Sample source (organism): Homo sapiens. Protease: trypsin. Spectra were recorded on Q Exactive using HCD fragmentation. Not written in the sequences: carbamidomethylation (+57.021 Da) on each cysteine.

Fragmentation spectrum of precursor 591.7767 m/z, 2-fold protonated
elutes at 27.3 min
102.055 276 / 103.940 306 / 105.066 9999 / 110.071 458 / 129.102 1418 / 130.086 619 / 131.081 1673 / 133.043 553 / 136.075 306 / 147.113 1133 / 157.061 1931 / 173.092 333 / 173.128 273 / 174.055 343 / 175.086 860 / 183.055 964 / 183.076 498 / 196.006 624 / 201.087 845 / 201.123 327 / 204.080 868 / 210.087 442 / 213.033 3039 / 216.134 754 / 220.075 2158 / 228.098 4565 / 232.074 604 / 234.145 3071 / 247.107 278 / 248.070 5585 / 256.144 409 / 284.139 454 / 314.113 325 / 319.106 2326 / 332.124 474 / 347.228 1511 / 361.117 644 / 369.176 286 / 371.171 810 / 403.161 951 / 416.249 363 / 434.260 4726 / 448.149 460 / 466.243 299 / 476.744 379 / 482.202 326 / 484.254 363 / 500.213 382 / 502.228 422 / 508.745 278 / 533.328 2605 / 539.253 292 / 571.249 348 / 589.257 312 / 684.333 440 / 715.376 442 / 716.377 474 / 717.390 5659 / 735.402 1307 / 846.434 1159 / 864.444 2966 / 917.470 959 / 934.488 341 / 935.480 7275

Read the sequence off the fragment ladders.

At charge 2+, a precursor m/z of 591.7767 gives a neutral mass of 1181.539 Da.

y ladder, read from the C-terminal end, beginning with water plus a proton (19.018):
y1 147.113: +128.095 = K
y2 234.145: +87.032 = S
y3 347.228: +113.083 = L/I
y4 434.260: +87.032 = S
y5 533.328: +99.068 = V
y 735.402: +202.074 = possibly A + M, or D + S
y 864.444: +129.042 = E
y 935.480: +71.036 = A
Taking the last y ion from MH+ leaves 247.07 = possibly C(+57.02) + S

From a start of one proton (1.007), the b ions read from the N-terminal end:
b2 248.070: +247.063 = possibly C(+57.02) + S
b3 319.106: +71.036 = A
b4 448.149: +129.043 = E

Result: [247.063]AE[202.074]VSLSK, incomplete where a mass is shown. Leu and Ile weigh the same, so both are written L.

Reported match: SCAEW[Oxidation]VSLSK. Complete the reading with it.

247.063 Da is SC[Carbamidomethyl], whose residues add up to 247.063.
202.074 Da is W[Oxidation], whose residues add up to 202.074.
Whole peptide: calculated 1181.539 Da, measured 1181.539.

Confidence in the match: very likely, 90%
Explained peaks: 935.48 is y8; 717.39 is y6-H2O; 248.07 is b2; 434.26 is y4; 234.15 is y2; 864.44 is y7; 533.33 is y5; 319.11 is b3; 220.08 is a2; 347.23 is y3; 129.10 is y1-H2O; 735.40 is y6; 846.43 is y7-H2O; 147.11 is y1; 917.47 is y8-H2O; 403.16 is AEW[Oxidation] internal; 204.08 is CA-CO internal; 201.09 is AE internal; 216.13 is y2-H2O; 361.12 is CAE internal; 130.09 is y1-NH3; 232.07 is CA internal; 133.04 is imm(C(cam)); 183.08 is AE-H2O internal; 332.12 is EW[Oxidation] internal; 448.15 is b4; 502.23 is AEW[Oxidation]V internal; 416.25 is y4-H2O; 173.09 is AE-CO internal; 201.12 is SL internal; 314.11 is EW[Oxidation]-H2O internal; 539.25 is y9-H2O^2; 102.06 is imm(E); 173.13 is SL-CO internal